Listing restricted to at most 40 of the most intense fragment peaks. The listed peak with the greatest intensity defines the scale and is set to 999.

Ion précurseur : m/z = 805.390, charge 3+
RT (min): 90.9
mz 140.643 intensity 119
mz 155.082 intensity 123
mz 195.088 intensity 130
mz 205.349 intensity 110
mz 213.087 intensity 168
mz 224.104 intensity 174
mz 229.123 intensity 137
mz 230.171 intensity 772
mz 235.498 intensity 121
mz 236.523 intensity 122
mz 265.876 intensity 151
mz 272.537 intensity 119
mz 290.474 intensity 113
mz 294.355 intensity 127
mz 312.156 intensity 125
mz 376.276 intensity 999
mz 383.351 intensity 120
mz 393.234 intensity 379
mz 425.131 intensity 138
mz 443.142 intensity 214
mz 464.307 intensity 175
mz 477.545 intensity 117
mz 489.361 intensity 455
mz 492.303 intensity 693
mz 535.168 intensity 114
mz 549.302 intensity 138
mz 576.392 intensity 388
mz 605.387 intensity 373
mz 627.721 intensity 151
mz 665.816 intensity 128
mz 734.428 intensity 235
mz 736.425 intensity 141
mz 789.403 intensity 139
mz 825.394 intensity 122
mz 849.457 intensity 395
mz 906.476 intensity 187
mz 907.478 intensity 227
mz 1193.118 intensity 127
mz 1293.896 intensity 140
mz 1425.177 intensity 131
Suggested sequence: [+229.1629]-YVLEDGPDDDENSC[+57.0215]SLK[+229.1629] (confidence 0.99)
Calculated mass: 2413.1361 Da
Bonds covered: 10 of 16
From protein: Tubulin-specific chaperone E (Tbce, Q8CIV8)
Protein positions: 89-105
Measured neutral mass: 2413.148 Da
Peaks accounted for: 376.28 (y1); 489.36 (y2); 576.39 (y3); 736.43 (y4); 393.23 (b1); 492.30 (b2); 605.39 (b3); 734.43 (b4); 849.46 (b5); 906.48 (b6); 464.31 (a2); 155.08 (int. GP); 213.09 (int. PD); 443.14 (int. PDDD); 230.17 (tag ion)

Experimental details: Organism: Mus musculus. Recorded for this sample: material: spinal cord, Triton X-100 insoluble fraction; extract: 0.5% Triton X-100 insoluble fraction. Proteolytic enzyme: trypsin. Mass spectrometer: Orbitrap Fusion Lumos.